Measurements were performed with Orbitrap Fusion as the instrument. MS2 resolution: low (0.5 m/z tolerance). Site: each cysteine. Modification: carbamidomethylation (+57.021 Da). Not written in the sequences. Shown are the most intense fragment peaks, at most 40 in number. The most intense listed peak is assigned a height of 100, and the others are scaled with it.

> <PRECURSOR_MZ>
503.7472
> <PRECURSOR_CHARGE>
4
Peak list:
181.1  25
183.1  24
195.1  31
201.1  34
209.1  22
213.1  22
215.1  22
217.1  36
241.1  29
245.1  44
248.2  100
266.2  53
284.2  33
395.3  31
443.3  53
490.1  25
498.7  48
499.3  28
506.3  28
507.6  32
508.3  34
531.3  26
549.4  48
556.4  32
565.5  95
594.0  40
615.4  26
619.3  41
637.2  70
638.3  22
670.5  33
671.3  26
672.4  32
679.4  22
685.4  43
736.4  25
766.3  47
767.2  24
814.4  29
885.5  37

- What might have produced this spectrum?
  #1 EEEK(+8.01)MEVDEAEK(+8.01)K(+8.01)EEK(+8.01), probability 0.99

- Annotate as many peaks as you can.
  284.2 y2; 549.4 y4; 685.4 y5; 814.4 y6; 885.5 y7; 565.5 y9^2; 679.4 y11^2; 531.3 y4-H2O; 241.1 b2-H2O; 506.3 b4-H2O; 637.2 b5-H2O; 766.3 b6-H2O

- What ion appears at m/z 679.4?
  Assignment for m/z 679.4: y11^2, i.e. the last 11 residues (EVDEAEKKEEK), charge 2+.